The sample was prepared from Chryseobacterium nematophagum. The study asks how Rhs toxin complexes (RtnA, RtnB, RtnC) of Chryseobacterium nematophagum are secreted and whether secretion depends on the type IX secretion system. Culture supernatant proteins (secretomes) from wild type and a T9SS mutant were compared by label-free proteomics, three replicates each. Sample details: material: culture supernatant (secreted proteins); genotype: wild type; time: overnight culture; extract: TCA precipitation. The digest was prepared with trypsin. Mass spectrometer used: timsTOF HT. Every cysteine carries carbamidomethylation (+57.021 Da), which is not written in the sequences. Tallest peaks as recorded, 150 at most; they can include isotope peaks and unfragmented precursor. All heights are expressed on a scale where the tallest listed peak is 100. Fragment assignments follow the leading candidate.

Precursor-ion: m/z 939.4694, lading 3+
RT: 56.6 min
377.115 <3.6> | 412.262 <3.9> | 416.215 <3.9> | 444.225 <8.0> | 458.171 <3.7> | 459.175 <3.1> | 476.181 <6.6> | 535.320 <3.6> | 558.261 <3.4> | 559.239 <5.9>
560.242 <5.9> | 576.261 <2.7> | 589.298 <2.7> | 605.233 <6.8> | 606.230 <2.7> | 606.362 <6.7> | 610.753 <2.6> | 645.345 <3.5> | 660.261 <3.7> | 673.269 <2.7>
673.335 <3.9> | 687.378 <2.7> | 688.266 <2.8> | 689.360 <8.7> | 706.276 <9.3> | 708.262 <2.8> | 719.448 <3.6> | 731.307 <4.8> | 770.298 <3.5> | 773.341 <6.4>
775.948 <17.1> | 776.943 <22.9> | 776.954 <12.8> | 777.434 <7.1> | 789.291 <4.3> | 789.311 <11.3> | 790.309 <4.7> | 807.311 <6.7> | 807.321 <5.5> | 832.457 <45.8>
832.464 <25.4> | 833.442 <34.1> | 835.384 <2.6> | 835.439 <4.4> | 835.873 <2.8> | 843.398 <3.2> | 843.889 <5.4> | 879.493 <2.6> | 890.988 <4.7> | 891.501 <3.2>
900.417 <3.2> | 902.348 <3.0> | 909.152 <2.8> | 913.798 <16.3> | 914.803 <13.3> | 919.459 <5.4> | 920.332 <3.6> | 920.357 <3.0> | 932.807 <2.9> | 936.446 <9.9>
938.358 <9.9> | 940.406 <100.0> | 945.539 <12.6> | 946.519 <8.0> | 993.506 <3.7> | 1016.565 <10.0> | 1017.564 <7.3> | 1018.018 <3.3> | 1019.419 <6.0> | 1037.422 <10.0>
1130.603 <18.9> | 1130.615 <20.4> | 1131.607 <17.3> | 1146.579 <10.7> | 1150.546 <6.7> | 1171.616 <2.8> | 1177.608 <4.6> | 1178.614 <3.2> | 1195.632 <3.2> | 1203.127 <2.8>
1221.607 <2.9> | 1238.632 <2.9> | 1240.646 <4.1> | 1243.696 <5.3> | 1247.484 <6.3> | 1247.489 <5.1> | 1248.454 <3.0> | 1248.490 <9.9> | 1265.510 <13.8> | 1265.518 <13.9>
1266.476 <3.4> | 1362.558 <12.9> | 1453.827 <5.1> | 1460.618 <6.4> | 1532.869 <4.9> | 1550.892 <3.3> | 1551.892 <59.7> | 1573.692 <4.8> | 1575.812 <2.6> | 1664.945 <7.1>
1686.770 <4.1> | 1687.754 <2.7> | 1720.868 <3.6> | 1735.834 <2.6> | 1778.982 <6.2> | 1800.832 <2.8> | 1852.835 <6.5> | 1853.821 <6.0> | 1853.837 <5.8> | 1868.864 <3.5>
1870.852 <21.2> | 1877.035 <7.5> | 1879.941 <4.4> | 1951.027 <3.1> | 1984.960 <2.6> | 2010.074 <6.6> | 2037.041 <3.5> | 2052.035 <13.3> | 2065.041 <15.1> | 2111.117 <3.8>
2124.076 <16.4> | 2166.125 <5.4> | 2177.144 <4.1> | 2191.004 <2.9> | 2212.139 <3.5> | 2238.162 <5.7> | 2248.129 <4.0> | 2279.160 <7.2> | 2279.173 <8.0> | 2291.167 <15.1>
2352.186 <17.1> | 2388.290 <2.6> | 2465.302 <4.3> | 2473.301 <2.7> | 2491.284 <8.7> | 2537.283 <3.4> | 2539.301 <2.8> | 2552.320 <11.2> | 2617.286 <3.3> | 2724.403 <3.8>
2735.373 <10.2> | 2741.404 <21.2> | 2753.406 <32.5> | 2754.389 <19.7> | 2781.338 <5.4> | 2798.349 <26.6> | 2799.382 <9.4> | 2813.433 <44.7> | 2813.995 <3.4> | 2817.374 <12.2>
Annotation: 377.115 -> b_3; 458.171 -> b_4-H2O; 476.181 -> b_4; 535.320 -> int PPLIN; 589.298 -> int PTYNI; 605.233 -> b_5; 606.362 -> int PPLINA; 688.266 -> b_6-H2O; 706.276 -> b_6; 775.948 -> y_14^2+; 789.311 -> b_7-H2O; 790.309 -> b_7-H2O M+1; 807.321 -> b_7; 832.457 -> y_7; 920.332 -> b_8-H2O; 945.539 -> y_8; 1016.565 -> y_9; 1017.564 -> y_9 M+1; 1019.419 -> b_9-H2O; 1037.422 -> b_9; 1130.615 -> y_10; 1243.696 -> y_11; 1247.489 -> b_11-H2O; 1248.490 -> b_11-NH3; 1265.510 -> b_11; 1362.558 -> b_12; 1453.827 -> y_13; 1532.869 -> y_14-H2O; 1550.892 -> y_14; 1551.892 -> y_14 M+1; 1664.945 -> y_15; 1778.982 -> y_16; 1852.835 -> b_17-H2O; 1853.837 -> b_17-H2O M+1; 1870.852 -> b_17; 2537.283 -> y_23-NH3
Peptide call: TCDVETTMVNNPPLINALPTYNIPK at M+1
Estimated probability: 0.40
Alternative assignments: TCDVETTMVN[Deamidated]NPPLINALPTYNIPK (prob. 0.30); TCDVETTMVNN[Deamidated]PPLINALPTYNIPK (prob. 0.20)
Source protein: T9SS C-terminal target domain-containing protein (D1632_17445, A0A3M7L9E5)
Species: Chryseobacterium nematophagum